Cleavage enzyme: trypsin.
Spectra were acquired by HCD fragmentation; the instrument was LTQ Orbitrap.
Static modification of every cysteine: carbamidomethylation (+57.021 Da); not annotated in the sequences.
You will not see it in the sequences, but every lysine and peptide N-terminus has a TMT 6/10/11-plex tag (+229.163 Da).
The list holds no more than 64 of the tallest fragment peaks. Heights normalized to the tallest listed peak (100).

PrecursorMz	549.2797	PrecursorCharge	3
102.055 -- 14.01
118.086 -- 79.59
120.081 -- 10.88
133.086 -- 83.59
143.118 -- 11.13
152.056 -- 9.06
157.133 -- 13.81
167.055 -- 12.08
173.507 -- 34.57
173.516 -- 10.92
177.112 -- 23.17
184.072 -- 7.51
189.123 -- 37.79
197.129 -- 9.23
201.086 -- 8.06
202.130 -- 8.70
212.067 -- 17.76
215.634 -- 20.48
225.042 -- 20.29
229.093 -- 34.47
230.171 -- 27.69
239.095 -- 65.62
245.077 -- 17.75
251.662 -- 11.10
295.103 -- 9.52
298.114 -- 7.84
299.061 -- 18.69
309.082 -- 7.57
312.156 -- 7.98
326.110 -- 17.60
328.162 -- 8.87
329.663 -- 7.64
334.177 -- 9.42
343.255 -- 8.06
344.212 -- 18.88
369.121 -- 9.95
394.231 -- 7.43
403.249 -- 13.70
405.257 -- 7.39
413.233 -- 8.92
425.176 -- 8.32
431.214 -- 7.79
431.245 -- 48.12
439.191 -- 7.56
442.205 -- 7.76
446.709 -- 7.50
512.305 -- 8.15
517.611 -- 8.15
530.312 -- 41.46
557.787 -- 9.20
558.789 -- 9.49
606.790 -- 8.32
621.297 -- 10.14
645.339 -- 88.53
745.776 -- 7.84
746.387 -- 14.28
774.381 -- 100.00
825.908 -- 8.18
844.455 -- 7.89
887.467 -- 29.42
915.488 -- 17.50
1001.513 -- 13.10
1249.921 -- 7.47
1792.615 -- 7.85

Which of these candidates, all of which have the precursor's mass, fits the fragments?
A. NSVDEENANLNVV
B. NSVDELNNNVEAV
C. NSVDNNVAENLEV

NSVDELNNNVEAV, option B. Tally of matched b and y ions: 7 for A, 9 for B and 7 for C.

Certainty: 99%
Ion assignments: 102.055 (imm E) | 118.086 (y1) | 189.123 (y2) | 230.171 (whole tag) | 328.162 (internal NNV) | 344.212 (b1) | 403.249 (a2) | 413.233 (b2-H2O) | 431.245 (b2) | 442.205 (internal NNNV) | 512.305 (b3-H2O) | 530.312 (b3) | 645.339 (b4) | 746.387 (a5) | 774.381 (b5) | 887.467 (b6) | 1001.513 (b7)